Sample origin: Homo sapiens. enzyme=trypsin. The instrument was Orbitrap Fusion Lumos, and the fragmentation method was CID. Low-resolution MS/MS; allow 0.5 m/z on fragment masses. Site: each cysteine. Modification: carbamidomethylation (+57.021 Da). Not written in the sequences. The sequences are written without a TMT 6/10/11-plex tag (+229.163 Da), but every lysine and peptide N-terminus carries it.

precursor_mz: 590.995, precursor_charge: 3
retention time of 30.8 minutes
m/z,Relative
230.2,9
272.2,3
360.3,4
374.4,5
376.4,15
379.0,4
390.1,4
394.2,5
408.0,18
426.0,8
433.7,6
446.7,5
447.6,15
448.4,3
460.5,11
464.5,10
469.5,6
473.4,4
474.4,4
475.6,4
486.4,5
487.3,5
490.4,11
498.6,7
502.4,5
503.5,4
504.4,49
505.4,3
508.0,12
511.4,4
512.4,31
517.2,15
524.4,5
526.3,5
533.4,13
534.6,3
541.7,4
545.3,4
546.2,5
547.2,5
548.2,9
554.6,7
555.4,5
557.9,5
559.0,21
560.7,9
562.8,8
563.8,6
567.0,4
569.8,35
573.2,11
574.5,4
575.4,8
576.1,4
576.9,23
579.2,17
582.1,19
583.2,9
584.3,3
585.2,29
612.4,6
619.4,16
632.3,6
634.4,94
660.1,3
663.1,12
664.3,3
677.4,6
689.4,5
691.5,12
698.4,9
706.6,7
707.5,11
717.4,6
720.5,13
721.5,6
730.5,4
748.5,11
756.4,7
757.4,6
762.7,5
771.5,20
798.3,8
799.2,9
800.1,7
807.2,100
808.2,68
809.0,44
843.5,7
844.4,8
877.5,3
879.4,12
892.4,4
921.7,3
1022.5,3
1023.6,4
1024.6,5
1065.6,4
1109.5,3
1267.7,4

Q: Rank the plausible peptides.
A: CKFEEDQK
Confidence: very strong

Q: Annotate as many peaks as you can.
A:
- y1, 376.4
- y2, 504.4
- y3, 619.4
- y4, 748.5
- y6, 1024.6
- y7++, 691.5
- b1, 390.1
- b4, 1023.6
- b4++, 512.4
- b5++, 576.9
- b6, 1267.7
- b6++, 634.4
- b7++, 698.4
- y2-H2O, 486.4
- parent-H2O+++, 585.2
- y2 M+1, 505.4

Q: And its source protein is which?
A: ATP-dependent DNA helicase DDX31 (DDX31, Q9H8H2), residues 505 to 512.